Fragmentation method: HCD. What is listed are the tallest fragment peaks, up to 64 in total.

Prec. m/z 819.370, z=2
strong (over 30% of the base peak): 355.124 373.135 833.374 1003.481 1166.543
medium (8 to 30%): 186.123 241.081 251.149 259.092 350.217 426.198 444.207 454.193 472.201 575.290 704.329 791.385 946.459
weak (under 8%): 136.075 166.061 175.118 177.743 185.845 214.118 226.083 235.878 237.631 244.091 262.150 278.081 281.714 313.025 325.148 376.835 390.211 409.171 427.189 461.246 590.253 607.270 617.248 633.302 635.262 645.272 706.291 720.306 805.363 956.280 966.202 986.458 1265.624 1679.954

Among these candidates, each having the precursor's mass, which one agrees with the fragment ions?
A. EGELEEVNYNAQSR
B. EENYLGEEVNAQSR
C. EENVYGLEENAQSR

Selected: C, EENVYGLEENAQSR. Counting the matched b and y ions gives 5 for A, 10 for B and 17 for C.

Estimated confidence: fairly high
Peak annotations: 136.08 [immonium Y]; 175.12 [y1]; 186.12 [internal-NV-28]; 214.12 [internal-NV]; 226.08 [internal-EN-18]; 241.08 [b2-18]; 244.09 [internal-EN]; 259.09 [b2]; 262.15 [y2]; 355.12 [b3-18]; 373.14 [b3]; 390.21 [y3]; 444.21 [a4]; 454.19 [b4-18]; 461.25 [y4]; 472.20 [b4]; 575.29 [y5]; 607.27 [a5]; 617.25 [b5-18]; 633.30 [y11^2+]; 635.26 [b5]; 704.33 [y6]; 805.36 [b7]; 833.37 [y7]; 946.46 [y8]; 986.46 [y9-17]; 1003.48 [y9]; 1166.54 [y10]; 1265.62 [y11]